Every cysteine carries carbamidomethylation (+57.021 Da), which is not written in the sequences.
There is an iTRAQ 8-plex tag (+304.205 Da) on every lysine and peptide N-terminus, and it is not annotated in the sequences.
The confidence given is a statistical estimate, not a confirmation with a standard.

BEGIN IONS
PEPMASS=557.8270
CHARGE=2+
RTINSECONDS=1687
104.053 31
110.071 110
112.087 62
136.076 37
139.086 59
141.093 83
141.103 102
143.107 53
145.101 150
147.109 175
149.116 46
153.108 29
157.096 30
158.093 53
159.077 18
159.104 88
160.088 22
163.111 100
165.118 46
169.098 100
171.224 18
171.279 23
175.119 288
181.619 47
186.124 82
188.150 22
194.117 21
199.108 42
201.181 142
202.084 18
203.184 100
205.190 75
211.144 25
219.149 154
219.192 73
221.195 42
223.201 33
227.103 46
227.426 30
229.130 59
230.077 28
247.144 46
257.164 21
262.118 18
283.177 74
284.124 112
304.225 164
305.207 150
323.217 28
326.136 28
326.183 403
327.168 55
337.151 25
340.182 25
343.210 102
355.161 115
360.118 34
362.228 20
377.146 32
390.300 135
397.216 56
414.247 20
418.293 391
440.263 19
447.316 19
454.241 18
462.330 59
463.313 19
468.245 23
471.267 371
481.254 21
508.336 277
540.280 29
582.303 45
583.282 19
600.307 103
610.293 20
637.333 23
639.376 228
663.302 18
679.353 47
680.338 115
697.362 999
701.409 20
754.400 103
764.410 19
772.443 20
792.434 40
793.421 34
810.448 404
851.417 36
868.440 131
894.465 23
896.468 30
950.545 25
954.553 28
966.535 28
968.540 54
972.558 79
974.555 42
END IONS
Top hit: LPEGAPAR [99%]
Mass error: -4.9 ppm
Bonds covered: 6 of 7
From protein: Kelch repeat and BTB domain containing 11 (KBTBD11, A0A452EB27)
Residues: 349-356
Peaks accounted for:
y1+ +R: 175.12
y3+ +PA: 343.21
y4+ +A: 414.25
y5+ +G: 471.27
y6+ +E: 600.31
y7+ +P: 697.36
b1+ +L: 418.29
b4+ +PEG: 701.41
b5+ +A: 772.44
y1-NH3+: 158.09
y2-NH3+: 229.13
y3-NH3+: 326.18
y4-NH3+: 397.22
y5-NH3+: 454.24
y6-H2O+: 582.30
y6-NH3+: 583.28
y7-H2O+: 679.35
y7-NH3+: 680.34
y7-H2O++: 340.18
a1+: 390.30
int. PEG: 284.12
int. PEGA: 355.16
R-NH3 immonium: 112.09

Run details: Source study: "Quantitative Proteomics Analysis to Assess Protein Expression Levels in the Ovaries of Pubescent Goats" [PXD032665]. The sample was obtained from Capra hircus. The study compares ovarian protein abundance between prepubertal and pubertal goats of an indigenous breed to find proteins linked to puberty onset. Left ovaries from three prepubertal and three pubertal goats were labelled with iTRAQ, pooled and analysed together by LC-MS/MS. Conditions of this sample: strain: Anhui white goat; material: ovary; itraq mix: prepubertal and pubertal ovaries. Cleavage enzyme: trypsin. Analysis was carried out on Q Exactive HF.